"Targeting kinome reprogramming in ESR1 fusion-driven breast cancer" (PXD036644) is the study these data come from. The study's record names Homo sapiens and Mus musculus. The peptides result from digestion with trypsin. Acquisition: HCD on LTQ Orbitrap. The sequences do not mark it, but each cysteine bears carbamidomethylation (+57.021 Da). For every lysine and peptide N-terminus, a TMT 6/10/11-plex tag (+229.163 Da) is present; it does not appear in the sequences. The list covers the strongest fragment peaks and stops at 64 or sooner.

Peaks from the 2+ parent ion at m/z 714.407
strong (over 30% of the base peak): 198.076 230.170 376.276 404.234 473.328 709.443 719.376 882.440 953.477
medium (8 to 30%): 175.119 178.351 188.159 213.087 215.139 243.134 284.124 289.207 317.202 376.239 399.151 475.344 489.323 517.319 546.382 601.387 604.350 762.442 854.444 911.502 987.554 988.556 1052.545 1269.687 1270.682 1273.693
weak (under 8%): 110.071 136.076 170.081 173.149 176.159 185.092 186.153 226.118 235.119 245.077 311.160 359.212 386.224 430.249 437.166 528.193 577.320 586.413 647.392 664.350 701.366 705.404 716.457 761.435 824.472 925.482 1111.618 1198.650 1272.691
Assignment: SSISDYAVK, 99%
PTMs: only the fixed ones
Formula: C58[13C]8H108N12[15N]2O20
Theoretical neutral mass: 1426.8073 Da
Share of listed intensity explained: 57%
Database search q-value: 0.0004
Measured neutral mass: 1426.799 Da
Cleavage: one end was not made by the enzyme
Peak annotations: imm. Y (136.076) | whole tag (230.170) | a1 (289.207) | b1 (317.202) | a2 (376.239) | y1 (376.276) | b2-H2O (386.224) | b2 (404.234) | internal SDYA (437.166) | y2 (475.344) | a3 (489.323) | b3 (517.319) | y3 (546.382) | b4 (604.350) | b5-H2O (701.366) | parent-H2O++ (705.404) | y4 (709.443) | b5 (719.376) | y5 (824.472) | a6 (854.444) | b6 (882.440) | y6 (911.502) | a7 (925.482) | b7 (953.477) | b8 (1052.545) | y8 (1111.618)